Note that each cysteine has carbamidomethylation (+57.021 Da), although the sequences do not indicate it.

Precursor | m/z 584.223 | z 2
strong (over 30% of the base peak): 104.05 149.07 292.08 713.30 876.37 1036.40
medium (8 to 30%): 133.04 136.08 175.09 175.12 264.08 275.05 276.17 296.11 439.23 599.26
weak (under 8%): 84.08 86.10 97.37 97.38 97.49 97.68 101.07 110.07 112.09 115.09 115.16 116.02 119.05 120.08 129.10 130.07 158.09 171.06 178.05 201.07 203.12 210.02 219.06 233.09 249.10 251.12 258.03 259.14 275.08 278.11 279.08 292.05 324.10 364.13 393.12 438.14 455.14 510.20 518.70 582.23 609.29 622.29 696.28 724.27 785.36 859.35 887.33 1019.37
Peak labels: 104.05 [imm(M)], 112.09 [imm(R-NH3)], 133.04 [imm(C(cam))], 136.08 [imm(Y)], 158.09 [y(1)-NH3], 175.12 [y(1)], 259.14 [y(2)-NH3], 264.08 [a(2)], 275.08 [internal NC], 276.17 [y(2)], 278.11 [internal YN], 292.08 [b(2)], 296.11 [internal CY-CO], 324.10 [internal CY], 438.14 [internal CYN], 439.23 [y(3)], 455.14 [b(3)], 518.70 [y(7)++], 582.23 [y(4)-NH3], 599.26 [y(4)], 696.28 [y(5)-NH3], 713.30 [y(5)], 859.35 [y(6)-NH3], 876.37 [y(6)], 1019.37 [y(7)-NH3], 1036.40 [y(7)]
First choice: MCYNCYTR
Reliability: 99%
Modified residues: only the fixed ones | Elemental formula: C47H70N14O15S3 | Theoretical neutral mass: 1166.4307 Da | Protein: LIM zinc-binding domain-containing protein (LtaPh_1911800, A0A640KE94) | Location: 151-158 | Organism: Leishmania tarentolae | Neutral mass: 1166.431 Da

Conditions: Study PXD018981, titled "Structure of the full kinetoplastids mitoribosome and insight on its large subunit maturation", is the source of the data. Species listed for the study: Leishmania tarentolae and Trypanosoma cruzi cruzi. Cleaved with trypsin. The peptide ions were fragmented by HCD; the mass spectrometer was Q Exactive.